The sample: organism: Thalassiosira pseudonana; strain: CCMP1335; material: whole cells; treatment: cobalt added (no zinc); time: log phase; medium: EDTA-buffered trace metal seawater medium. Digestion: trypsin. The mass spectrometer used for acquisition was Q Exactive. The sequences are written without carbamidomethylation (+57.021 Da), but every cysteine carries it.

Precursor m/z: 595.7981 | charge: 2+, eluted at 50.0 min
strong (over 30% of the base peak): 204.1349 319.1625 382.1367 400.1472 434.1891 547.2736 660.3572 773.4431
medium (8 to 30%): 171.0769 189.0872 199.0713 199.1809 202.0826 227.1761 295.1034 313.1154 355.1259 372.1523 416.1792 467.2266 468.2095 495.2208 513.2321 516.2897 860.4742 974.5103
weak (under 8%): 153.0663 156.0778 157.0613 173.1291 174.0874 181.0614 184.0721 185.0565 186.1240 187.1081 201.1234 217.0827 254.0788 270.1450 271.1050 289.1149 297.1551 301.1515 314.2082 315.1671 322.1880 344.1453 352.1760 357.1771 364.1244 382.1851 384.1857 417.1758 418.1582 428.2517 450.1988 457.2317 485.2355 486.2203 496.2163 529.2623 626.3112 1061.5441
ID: ESNSLIIDDGK
Conf.: 0.99
Mods: none | Chemical formula: C49H83N13O21 | Error: -0.8 ppm | Protein match: Glyceraldehyde-3-phosphate dehydrogenase (GAPD4, B8C303) | Location: 65-75 | Observed mass: 1189.582 Da
Peaks accounted for: y2 204.1349, y3 319.1625, y4 434.1891, y5 547.2736, y6 660.3572, y7 773.4431, y8 860.4742, y9 974.5103, y10 1061.5441, b2 217.0827, b4 418.1582, y2-18 186.1240, y2-17 187.1081, y3-18 301.1515, y4-18 416.1792, y5-18 529.2623, b2-18 199.0713, b3-18 313.1154, b4-18 400.1472, b5-18 513.2321, b6-18 626.3112, a2 189.0872, internal-SL-28 173.1291, internal-SN-28 174.0874, internal-SN-18 184.0721, internal-LI-28 199.1809, internal-SL 201.1234, internal-SN 202.0826, internal-LI 227.1761, internal-SNS-18 271.1050, internal-SNS 289.1149, internal-NSL-18 297.1551, internal-SLI 314.2082, internal-NSL 315.1671, internal-IDD 344.1453, internal-NSLI 428.2517, internal-IIDD 457.2317